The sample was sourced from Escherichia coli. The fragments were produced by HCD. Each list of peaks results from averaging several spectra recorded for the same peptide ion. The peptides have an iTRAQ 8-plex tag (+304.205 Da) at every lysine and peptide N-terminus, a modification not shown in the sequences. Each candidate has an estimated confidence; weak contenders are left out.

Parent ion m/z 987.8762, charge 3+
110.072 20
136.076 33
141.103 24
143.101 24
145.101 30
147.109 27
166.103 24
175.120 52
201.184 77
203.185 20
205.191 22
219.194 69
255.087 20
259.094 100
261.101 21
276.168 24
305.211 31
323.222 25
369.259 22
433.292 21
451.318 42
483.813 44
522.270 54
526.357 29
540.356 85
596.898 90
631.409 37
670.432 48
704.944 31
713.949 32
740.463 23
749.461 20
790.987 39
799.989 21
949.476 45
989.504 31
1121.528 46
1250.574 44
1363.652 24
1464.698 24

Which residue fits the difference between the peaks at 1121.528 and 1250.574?
Gap 129.046: glutamate (E), residue mass 129.043.

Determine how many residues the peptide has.
21 residues long.

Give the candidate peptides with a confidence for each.
* KQTLLFSATLEGDAIQDFAER (confident)

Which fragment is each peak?
- 175.120: y1
- 305.211: cleaved tag
- 369.259: b1^2
- 433.292: b2^2
- 483.813: b3^2
- 522.270: y4
- 540.356: b4^2
- 596.898: b5^2
- 670.432: b6^2
- 704.944: b7-18^2
- 713.949: b7^2
- 740.463: b8-18^2
- 749.461: b8^2
- 790.987: b9-18^2
- 799.989: b9^2
- 949.476: y8
- 989.504: y18-18^2
- 1121.528: y10
- 1250.574: y11
- 1363.652: y12
- 1464.698: y13

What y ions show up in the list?
y1, y4, y8, y10, y11, y12 and y13.

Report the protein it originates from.
ATP-dependent RNA helicase SrmB (srmB, P21507), residues 182 to 202.

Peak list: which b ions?
b1, b2, b3, b4, b5, b6, b7, b8 and b9.